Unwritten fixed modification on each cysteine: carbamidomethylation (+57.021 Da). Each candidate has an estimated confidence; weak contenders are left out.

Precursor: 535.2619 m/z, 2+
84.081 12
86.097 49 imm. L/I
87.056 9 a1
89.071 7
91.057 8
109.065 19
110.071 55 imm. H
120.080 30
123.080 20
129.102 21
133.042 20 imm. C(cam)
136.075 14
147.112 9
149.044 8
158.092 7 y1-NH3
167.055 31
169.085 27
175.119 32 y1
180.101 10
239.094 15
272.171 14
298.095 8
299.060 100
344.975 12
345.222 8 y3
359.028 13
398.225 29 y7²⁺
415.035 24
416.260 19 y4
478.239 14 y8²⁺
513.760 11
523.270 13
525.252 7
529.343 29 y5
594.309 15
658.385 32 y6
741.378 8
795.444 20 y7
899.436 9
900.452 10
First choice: (+43.01)-ACHEIAGLR
Probability correct: 85%
Modified residues: carbamylation on the N-terminus; Monoisotopic mass: 1068.5135 Da; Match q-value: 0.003; Protein: DUF3209 domain-containing protein (NITMOv2_1591, A0A0K2GAP3); Location: 2-10; Species: Nitrospira moscoviensis; Residues the ladder does not order: G7-L8

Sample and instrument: Biological source: Nitrospira moscoviensis. Recorded for this sample: run type: fraction series; strain: M-1; genome: NZ_CP011801.1; material: cells; medium: NOB mineral salts medium with nitrite; setting: membrane bioreactor, steady state; extract: soluble protein fraction, high pH reversed-phase fractionated; fraction: high pH fraction 3. The enzyme used for digestion was trypsin. Measurements were performed with Q Exactive as the instrument.